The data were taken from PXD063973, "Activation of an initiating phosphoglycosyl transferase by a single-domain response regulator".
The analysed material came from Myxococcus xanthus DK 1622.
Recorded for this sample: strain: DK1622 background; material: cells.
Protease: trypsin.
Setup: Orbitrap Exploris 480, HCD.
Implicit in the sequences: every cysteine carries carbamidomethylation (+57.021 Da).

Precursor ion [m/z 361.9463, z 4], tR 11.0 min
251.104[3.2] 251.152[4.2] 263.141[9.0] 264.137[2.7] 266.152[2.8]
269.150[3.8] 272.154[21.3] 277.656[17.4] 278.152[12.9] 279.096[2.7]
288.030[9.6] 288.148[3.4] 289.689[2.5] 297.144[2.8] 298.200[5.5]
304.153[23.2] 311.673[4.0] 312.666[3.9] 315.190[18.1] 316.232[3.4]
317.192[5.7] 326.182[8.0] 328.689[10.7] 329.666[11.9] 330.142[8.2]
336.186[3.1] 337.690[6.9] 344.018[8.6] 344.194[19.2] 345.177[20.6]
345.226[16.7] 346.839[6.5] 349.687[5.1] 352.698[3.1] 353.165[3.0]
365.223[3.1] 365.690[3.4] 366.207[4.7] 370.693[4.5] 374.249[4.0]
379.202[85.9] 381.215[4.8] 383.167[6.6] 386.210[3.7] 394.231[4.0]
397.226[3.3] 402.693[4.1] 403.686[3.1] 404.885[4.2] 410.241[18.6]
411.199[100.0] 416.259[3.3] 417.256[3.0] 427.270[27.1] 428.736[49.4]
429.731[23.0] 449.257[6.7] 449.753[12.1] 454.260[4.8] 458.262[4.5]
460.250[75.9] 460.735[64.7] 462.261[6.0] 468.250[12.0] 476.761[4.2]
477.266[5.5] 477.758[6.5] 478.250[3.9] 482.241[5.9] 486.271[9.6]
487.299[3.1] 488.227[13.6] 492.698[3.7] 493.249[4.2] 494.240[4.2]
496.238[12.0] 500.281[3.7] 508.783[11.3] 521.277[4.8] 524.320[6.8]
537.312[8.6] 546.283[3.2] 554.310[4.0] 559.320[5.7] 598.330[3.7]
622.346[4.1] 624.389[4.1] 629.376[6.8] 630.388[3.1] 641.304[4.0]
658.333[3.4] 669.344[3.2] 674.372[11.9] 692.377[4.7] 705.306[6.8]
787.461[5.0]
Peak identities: y(3) 374.249 | y(4) 537.312 | y(5) 674.372 | y(5)^2 337.690 | y(6) 787.461 | y(6)^2 394.231 | y(7)^2 458.262 | y(8)^2 508.783 | b(4) 330.142 | y(7)-17^2 449.753 | y(8)-17^2 500.281 | b(5)-18 411.199
Assignment: SGANVTQLHYARK
Certainty: near certain, 99%
Formula: C62H101N21O19 | Backbone bonds with an ion: 7 of 12 | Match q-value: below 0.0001 | Protein's organism: Myxococcus xanthus | Neutral mass: 1443.756 Da